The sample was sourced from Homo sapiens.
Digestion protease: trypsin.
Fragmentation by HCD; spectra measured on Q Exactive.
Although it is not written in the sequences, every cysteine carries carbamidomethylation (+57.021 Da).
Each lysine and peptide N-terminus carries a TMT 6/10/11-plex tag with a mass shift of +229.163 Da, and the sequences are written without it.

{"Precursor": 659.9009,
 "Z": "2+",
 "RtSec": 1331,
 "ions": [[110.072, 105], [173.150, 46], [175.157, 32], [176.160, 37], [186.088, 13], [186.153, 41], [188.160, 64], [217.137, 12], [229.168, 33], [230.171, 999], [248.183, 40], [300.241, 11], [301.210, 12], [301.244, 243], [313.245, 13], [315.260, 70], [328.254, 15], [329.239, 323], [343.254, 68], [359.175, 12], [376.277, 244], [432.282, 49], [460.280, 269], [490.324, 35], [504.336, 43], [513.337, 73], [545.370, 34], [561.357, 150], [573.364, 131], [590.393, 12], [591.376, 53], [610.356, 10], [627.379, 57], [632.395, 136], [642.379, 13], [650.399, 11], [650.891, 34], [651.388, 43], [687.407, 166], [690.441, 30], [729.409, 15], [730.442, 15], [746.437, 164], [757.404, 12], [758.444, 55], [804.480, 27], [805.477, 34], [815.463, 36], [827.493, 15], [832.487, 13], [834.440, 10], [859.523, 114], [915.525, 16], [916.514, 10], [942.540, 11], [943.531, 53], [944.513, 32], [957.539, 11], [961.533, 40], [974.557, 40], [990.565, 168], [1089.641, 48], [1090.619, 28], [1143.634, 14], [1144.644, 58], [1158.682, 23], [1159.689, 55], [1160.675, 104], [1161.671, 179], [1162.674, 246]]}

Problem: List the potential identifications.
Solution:
1. VMLNAGQK [confident]

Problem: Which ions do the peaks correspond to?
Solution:
376.277: y1
504.336: y2
561.357: y3
632.395: y4
746.437: y5
859.523: y6
990.565: y7
329.239: b1
460.280: b2
573.364: b3
687.407: b4
758.444: b5
815.463: b6
943.531: b7
729.409: y5-NH3
301.244: a1
432.282: a2
545.370: a3
915.525: a7
650.891: p-H2O++
651.388: p-NH3++
186.088: internal NA
359.175: internal MLN
230.171: whole tag

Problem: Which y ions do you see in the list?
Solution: y1, y2, y3, y4, y5, y6 and y7.

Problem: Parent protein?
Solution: Tensin-1 (TNS1, Q9HBL0), residues 1831 to 1838.

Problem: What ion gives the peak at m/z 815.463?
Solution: The peak at m/z 815.463 is b6: the first 6 residues (VMLNAG), charge 1+.